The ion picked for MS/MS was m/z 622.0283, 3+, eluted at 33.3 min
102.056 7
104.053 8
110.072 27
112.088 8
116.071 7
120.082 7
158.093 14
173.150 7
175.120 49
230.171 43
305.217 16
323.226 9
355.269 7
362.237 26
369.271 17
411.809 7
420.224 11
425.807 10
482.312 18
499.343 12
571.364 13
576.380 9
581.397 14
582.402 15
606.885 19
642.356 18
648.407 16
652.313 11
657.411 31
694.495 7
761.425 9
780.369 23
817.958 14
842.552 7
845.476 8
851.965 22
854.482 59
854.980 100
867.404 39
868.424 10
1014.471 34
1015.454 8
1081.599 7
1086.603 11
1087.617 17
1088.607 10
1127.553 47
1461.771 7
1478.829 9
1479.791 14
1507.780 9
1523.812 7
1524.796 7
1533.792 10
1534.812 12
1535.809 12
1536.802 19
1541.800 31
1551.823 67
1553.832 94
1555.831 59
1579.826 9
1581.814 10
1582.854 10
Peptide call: (+304.21)-K(+304.21)LFSGATMASSR (prob. 99%)
PTMs: a TMTpro tag on the N-terminus and a TMTpro tag on K1 | Formula: C69[13C]14H140N18[15N]4O23S | Precursor error: +5.2 ppm | Explained intensity: 29% | Backbone bonds with an ion: 9 of 11 | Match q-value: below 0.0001 | Source protein: Mitochondrial dicarboxylate carrier (Slc25a10, Q9QZD8) | Taxon: Mus musculus | Residues the ladder does not order: A9-S11
Assignments: 104.053 [imm. M] | 112.088 [imm. R-NH3] | 120.082 [imm. F] | 158.093 [y1-NH3] | 175.120 [y1] | 305.217 [tag ion] | 420.224 [y4] | 425.807 [b2 2+] | 499.343 [b3 2+] | 571.364 [b5 2+] | 606.885 [b6 2+] | 648.407 [b7-H2O 2+] | 652.313 [y6] | 657.411 [b7 2+] | 780.369 [y8] | 845.476 [b11 2+] | 867.404 [y9] | 1014.471 [y10] | 1127.553 [y11]

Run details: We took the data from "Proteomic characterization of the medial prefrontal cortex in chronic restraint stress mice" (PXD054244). Organism(s): Mus musculus. Conditions of this sample: material: medial prefrontal cortex. Proteins were proteolysed with trypsin. Source instrument: Orbitrap Fusion Lumos.